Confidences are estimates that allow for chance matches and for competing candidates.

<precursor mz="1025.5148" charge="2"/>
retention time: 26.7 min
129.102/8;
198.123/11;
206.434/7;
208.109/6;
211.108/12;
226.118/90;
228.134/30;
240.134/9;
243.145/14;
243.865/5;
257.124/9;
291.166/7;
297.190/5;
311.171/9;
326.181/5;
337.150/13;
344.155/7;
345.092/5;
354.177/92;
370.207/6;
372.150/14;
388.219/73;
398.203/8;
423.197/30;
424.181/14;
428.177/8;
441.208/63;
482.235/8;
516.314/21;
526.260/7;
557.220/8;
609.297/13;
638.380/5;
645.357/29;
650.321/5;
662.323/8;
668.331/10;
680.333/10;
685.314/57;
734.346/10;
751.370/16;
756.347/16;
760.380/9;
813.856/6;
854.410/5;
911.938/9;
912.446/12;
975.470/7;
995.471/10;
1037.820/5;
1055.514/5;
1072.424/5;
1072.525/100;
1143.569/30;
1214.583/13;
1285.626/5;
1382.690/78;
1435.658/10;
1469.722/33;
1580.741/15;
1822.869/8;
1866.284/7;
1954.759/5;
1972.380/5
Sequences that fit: {"VQPQQSPAAAPGGTDEKPSGK": "99%"}
Modifications: none | Theoretical neutral mass: 2049.0127 Da | Precursor mass error: +1.1 ppm | Protein: 26S proteasome non-ATPase regulatory subunit 2 (PSMD2, Q13200) | Protein positions: 11-31 | Residues whose order the peaks leave open: V1-Q2, P3-Q5, G12-T14, S19-K21
Fragment ions:
291.166 y3
388.219 y4
516.314 y5
645.357 y6
760.380 y7
975.470 y10
1072.525 y11
1143.569 y12
1214.583 y13
1285.626 y14
1382.690 y15
1469.722 y16
1822.869 y19
911.938 y19^2+
228.134 b2
668.331 b6
129.102 y1-18
370.207 y4-18
1055.514 y11-17
1580.741 y17-17
854.410 y18-18^2+
211.108 b2-17
650.321 b6-18
297.190 a3
198.123 internal QP-28
226.118 internal QP
240.134 internal PAA
257.124 internal QQ
311.171 internal PAAA
344.155 internal QQS
354.177 internal QPQ
428.177 internal PGGTD
441.208 internal PQQS
482.235 internal QPQQ
557.220 internal PGGTDE
609.297 internal PQQSPA
912.446 y19^2+ isotope

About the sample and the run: The sample originates from Homo sapiens. Sample conditions: clinical group: histologically normal; time: fetal; material: placenta; extract: basic reversed-phase peptide fractionation; method: basic reversed-phase fractionation, LTQ Orbitrap Elite; fraction: 07. Which fragmentation method? HCD.